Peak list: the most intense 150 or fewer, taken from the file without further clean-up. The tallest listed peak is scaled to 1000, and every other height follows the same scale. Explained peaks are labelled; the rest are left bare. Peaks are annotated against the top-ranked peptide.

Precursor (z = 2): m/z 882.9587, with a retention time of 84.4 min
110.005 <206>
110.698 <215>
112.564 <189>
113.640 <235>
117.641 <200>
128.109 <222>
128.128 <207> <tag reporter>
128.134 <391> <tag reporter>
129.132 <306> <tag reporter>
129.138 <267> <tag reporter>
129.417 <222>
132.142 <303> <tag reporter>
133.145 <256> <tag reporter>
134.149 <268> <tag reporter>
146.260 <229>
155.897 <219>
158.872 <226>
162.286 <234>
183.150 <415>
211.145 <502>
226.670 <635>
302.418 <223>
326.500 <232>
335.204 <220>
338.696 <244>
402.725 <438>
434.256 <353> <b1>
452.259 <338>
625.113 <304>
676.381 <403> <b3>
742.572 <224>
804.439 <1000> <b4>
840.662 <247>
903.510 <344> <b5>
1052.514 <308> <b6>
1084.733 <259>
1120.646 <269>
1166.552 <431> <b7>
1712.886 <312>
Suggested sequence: (tmtpro)-ELEQVC(mmts)NPIISGL [99%]
Modifications: a TMTpro tag on the N-terminus and methylthio (MMTS) blocking on C6 | Elemental formula: C70[13C]7H130N16[15N]2O24S2 | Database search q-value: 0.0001 | Protein's organism: Homo sapiens | Observed mass: 1763.903 Da | Order not shown by the fragments: L2-E3, P8-L13

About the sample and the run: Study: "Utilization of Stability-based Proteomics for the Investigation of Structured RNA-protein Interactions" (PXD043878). Species: Homo sapiens. Recorded for this sample: strain: LNCaP; material: nuclear lysate. Enzyme used for proteolysis: trypsin. Instrument: Orbitrap Exploris 480; fragmentation: HCD.